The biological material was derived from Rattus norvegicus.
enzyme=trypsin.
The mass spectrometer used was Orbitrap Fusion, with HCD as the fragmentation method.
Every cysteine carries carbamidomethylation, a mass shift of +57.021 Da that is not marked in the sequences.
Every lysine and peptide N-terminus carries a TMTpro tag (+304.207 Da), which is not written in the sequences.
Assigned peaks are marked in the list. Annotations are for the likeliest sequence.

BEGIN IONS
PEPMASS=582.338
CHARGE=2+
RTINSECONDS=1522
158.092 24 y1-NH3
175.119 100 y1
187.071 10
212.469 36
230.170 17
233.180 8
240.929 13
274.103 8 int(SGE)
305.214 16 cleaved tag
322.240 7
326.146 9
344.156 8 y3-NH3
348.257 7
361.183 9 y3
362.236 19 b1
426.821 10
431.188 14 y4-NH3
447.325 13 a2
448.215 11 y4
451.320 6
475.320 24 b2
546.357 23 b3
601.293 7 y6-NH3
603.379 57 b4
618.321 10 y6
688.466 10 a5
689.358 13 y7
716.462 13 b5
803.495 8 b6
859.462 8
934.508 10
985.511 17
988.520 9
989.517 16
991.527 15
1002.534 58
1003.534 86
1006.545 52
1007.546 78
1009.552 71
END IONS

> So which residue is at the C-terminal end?
The residue is arginine (R).

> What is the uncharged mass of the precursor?
1162.661 Da, which is the difference m/z − 1.00728 multiplied by 2.

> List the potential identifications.
- GLAGISGER 99%

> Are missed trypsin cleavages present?
None.

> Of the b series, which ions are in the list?
b1, b2, b3, b4, b5 and b6.

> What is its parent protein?
CCA tRNA nucleotidyltransferase 1, mitochondrial (Trnt1, Q4VBH2), residues 229 to 237 (other genes whose proteins hold it: 1).

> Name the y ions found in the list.
y1, y3, y4, y6 and y7.